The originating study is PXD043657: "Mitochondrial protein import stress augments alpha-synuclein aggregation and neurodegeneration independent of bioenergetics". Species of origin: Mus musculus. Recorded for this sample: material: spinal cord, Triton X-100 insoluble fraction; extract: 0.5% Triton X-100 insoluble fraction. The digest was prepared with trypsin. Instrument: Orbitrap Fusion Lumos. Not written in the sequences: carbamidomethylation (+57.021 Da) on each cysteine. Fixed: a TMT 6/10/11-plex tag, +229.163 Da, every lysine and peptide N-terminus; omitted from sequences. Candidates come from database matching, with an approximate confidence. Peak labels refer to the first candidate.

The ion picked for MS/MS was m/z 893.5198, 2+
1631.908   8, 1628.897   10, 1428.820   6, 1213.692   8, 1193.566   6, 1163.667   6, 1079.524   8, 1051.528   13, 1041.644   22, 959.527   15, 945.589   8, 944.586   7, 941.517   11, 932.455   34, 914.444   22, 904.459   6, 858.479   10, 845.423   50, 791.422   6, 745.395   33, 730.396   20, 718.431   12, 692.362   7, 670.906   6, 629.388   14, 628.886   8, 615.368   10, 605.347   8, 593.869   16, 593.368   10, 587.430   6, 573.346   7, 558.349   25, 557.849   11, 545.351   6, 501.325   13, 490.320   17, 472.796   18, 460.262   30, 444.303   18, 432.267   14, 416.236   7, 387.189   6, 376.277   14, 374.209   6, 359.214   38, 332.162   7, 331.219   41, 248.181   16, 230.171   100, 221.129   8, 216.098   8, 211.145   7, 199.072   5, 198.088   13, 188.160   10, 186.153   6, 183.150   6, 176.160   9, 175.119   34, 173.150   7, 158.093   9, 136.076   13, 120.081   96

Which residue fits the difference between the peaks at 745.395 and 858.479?
The gap amounts to 113.084; the matching residue is leucine or isoleucine (L/I) at residue mass 113.084.

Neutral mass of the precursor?
Taking the proton mass 1.00728 off the m/z and then multiplying by 2 gives 1785.025 Da.

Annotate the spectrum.
158.093  y1-NH3
175.119  y1
230.171  whole tag
331.219  a1
359.214  b1
387.189  int TIGD
432.267  a2
460.262  b2
545.351  a3
573.346  b3
745.395  b5
858.479  b6
941.517  b7-H2O
959.527  b7
1041.644  y9
1213.692  y11

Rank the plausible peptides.
ETIGDLTILNAQLR (confidence 0.99)

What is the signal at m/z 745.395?
You are looking at b5 at m/z 745.395, which corresponds to the first 5 residues (ETIGD), charge 1+.

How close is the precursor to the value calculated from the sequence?
theoretical_mz=893.5172; error=+2.9 ppm.

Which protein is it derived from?
Contactin-2 (Cntn2, Q61330), residues 569 to 582.